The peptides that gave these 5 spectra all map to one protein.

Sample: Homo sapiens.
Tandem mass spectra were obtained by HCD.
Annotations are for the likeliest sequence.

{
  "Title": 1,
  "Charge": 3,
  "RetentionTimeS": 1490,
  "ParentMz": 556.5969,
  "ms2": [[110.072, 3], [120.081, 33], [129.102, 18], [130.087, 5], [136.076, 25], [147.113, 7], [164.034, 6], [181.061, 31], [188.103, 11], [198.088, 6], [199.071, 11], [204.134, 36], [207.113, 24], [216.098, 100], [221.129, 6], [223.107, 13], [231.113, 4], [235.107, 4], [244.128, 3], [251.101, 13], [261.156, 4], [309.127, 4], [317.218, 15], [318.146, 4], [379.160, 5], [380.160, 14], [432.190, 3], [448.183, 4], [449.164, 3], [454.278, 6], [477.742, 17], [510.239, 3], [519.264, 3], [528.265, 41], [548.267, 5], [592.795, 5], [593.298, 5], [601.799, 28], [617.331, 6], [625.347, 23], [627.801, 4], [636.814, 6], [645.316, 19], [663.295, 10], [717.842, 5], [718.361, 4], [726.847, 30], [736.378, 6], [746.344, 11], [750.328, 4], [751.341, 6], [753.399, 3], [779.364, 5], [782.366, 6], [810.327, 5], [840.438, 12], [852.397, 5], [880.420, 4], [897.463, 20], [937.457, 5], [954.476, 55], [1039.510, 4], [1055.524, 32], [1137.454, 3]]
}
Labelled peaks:
y1 +K	147.11
y2 +G	204.13
y3 +L	317.22
y4 +H	454.28
y6 +GN	625.35
y7 +Q	753.40
y8 +S	840.44
y9 +G	897.46
y10 +G	954.48
y10++	477.74
y11 +T	1055.52
y11++	528.27
y12++ +F	601.80
y13++ +S	645.32
y14++ +Y	726.85
b2 +SQ	216.10
b3 +Y	379.16
y1-H2O	129.10
y1-NH3	130.09
y7-NH3	736.38
y9-NH3	880.42
y10-NH3	937.46
y11-H2O++	519.26
y12-H2O++	592.80
y14-H2O++	717.84
y15-NH3++	782.37
b2-H2O	198.09
b2-NH3	199.07
b4-H2O	448.18
b4-NH3	449.16
a2	188.10
SF-CO internal	207.11
YS-CO internal	223.11
SF internal	235.11
YS internal	251.10
Imm-H	110.07
Imm-F	120.08
Imm-Y	136.08
y12-H2O++ isotope	593.30
Best hit: SQYSFTGGSQGNHLGK - 0.99

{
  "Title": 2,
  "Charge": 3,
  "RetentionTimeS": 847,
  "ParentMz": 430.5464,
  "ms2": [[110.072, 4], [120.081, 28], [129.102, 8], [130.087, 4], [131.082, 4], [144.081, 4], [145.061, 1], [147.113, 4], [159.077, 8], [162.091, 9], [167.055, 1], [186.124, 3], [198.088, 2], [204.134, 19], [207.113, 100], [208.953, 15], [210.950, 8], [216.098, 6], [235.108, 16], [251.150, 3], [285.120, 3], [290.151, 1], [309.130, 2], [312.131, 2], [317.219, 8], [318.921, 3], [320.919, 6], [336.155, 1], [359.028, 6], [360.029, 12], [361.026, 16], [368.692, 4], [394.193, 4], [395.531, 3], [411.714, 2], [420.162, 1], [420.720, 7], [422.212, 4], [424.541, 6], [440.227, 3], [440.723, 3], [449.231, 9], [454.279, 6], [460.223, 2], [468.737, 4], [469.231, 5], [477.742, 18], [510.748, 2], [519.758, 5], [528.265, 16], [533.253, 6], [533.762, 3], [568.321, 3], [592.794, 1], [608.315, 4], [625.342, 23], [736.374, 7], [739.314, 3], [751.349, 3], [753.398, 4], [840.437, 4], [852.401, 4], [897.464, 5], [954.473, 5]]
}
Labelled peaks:
y1 +K	147.11
y2 +G	204.13
y3 +L	317.22
y4 +H	454.28
y5 +N	568.32
y6 +G	625.34
y7 +Q	753.40
y8 +S	840.44
y8++	420.72
y9++ +G	449.23
y10 +G	954.47
y10++	477.74
y11++ +T	528.27
b2 +SF	235.11
b3 +T	336.16
y1-H2O	129.10
y1-NH3	130.09
y2-H2O	186.12
y6-NH3	608.32
y7-NH3	736.37
y7-NH3++	368.69
y8-H2O++	411.71
y9-H2O++	440.23
y9-NH3++	440.72
y10-H2O++	468.74
y10-NH3++	469.23
y11-NH3++	519.76
y12-H2O++	592.79
a2	207.11
precursor-H2O+++	424.54
TG-CO internal	131.08
GS internal	145.06
TG internal	159.08
SQ-H2O internal	198.09
SQ internal	216.10
HL internal	251.15
GNH internal	309.13
GNHL internal	422.21
Imm-H	110.07
Imm-F	120.08
Best hit: SFTGGSQGNHLGK - 0.99

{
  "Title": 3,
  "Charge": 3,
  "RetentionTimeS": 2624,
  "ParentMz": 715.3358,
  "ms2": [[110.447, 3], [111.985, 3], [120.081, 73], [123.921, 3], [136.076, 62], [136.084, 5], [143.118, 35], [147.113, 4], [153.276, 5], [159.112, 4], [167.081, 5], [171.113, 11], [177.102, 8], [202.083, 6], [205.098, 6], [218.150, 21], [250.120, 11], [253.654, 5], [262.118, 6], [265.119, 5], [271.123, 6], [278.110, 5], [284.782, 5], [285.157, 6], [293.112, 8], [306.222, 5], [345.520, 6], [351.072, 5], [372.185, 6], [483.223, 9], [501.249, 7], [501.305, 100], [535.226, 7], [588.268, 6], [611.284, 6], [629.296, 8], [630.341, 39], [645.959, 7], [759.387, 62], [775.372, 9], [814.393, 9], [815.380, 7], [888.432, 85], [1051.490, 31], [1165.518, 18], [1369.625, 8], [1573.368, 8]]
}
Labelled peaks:
y1 +K	147.11
y2 +A	218.15
y3++ +V	159.11
y5 +PS	501.31
y6 +E	630.34
y7 +E	759.39
y8 +E	888.43
y9 +Y	1051.49
y10 +N	1165.52
y12 +GF	1369.63
b2 +GL	171.11
b3 +N	285.16
b4 +S	372.19
b8	775.37
b6-NH3	483.22
b7-NH3	611.28
b9-H2O	814.39
b9-NH3	815.38
a2	143.12
FG-CO internal	177.10
NS internal	202.08
FG internal	205.10
FN internal	262.12
YE-CO internal	265.12
YE internal	293.11
Imm-F	120.08
Imm-Y	136.08
Best hit: GLNSGAQFGFNYEEEPSVAK - 0.99

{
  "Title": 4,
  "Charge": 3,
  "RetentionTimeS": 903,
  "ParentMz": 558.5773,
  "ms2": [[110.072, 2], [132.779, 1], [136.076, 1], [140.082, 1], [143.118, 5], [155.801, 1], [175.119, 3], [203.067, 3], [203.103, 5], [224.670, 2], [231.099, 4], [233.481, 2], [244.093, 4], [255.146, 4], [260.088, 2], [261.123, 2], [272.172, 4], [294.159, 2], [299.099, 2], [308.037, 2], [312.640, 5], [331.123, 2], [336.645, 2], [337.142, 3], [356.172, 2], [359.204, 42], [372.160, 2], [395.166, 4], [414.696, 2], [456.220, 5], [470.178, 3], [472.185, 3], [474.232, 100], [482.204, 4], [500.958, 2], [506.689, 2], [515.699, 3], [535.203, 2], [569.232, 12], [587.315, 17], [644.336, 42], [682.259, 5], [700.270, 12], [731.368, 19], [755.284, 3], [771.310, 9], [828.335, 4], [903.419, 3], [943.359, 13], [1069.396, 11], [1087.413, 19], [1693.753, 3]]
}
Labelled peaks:
y1 +R	175.12
y2 +P	272.17
y3 +S	359.20
y4 +D	474.23
y5 +I	587.32
y5++	294.16
y6 +G	644.34
y7 +S	731.37
y9 +GD	903.42
b2 +TE	231.10
b4 +NH	482.20
b5 +S	569.23
b6 +M	700.27
b7 +A	771.31
b8 +G	828.34
b9 +D	943.36
b9++	472.19
b10++ +S	515.70
b11 +G	1087.41
y2-NH3	255.15
y4-H2O	456.22
y8-H2O++	414.70
b6-H2O	682.26
b10-H2O++	506.69
b11-H2O	1069.40
b11-H2O++	535.20
a2	203.10
DS internal	203.07
EN internal	244.09
GDS internal	260.09
AGDS internal	331.12
Imm-H	110.07
Best hit: TENHSMAGDSGIDSPR - 0.99

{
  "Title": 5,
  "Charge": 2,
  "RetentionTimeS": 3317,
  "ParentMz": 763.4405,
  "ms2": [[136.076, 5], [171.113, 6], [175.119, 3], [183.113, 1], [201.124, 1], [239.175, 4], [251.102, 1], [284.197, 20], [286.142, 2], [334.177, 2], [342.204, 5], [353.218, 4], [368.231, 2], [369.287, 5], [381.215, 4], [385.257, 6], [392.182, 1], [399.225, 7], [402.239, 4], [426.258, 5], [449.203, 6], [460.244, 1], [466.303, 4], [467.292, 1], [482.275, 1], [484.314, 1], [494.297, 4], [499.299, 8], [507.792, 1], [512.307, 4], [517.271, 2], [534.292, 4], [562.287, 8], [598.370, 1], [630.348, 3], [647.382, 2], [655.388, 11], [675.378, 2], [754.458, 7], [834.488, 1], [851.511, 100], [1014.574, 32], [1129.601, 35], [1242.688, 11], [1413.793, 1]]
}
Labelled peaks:
y1 +R	175.12
y3 +PL	385.26
y4 +N	499.30
y5 +V	598.37
y6 +G	655.39
y7 +V	754.46
y8 +P	851.51
y8++	426.26
y9 +Y	1014.57
y9++	507.79
y10 +D	1129.60
y11 +L	1242.69
b2 +LG	171.11
b3 +L	284.20
b5 +LD	512.31
b6 +Y	675.38
y3-NH3	368.23
y4-NH3	482.28
y8-NH3	834.49
b5-H2O	494.30
a5	484.31
LLD internal	342.20
PVGV internal	353.22
LDY internal	392.18
GLLD internal	399.23
Imm-Y	136.08
Best hit: LGLLDYPVGVNPLR - 0.99

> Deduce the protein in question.
Storkhead-box protein 1 (STOX1, Q6ZVD7).

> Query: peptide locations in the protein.
LGLLDYPVGVNPLR (669-682), SQYSFTGGSQGNHLGK (756-771), SFTGGSQGNHLGK (759-771), GLNSGAQFGFNYEEEPSVAK (823-842), TENHSMAGDSGIDSPR (926-941).

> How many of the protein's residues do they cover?
Residue count: 66 covered of 989 total (7%).